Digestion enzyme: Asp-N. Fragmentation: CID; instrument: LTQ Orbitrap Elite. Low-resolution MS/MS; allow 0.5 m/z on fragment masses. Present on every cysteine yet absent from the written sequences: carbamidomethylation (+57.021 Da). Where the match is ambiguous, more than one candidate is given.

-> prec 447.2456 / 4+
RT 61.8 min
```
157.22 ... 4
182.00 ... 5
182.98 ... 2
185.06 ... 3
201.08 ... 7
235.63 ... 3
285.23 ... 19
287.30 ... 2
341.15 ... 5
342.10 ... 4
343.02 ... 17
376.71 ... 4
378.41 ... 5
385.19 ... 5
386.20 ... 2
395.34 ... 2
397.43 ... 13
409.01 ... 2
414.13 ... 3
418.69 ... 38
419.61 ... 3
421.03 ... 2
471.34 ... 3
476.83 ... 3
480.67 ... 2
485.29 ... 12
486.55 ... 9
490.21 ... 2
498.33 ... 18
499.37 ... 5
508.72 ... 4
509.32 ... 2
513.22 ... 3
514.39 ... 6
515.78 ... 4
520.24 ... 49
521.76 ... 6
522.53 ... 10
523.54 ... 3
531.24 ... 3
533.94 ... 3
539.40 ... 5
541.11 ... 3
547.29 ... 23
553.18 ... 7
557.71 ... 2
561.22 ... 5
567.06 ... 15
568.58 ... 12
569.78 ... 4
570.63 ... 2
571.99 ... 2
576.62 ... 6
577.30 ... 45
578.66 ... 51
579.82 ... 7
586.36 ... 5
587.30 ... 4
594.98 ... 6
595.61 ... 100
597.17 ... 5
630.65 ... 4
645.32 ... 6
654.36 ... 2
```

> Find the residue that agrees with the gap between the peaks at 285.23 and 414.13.
Difference 128.90, in line with glutamate (E) (residue mass 129.04).

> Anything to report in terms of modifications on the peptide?
None.

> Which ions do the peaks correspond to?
{"285.23": "y2 +HE", "414.13": "y3 +E", "485.29": "y8(2+)", "567.06": "y9(2+) +Y", "595.61": "y10(2+) +G", "397.43": "y10(3+)", "520.24": "y13(3+) +RIV", "385.19": "b3 +DIR", "498.33": "b4 +I", "654.36": "b6 +VG", "547.29": "b14(3+)", "386.20": "b3 isotope", "499.37": "b4 isotope"}

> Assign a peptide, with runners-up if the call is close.
DIRIVGYARSKIEHE
P(correct): 99%

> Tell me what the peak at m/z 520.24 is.
m/z 520.24 is labelled y13(3+), which refers to the last 13 residues (RIVGYARSKIEHE), charge 3+.

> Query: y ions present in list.
y2, y3, y8, y9, y10 and y13.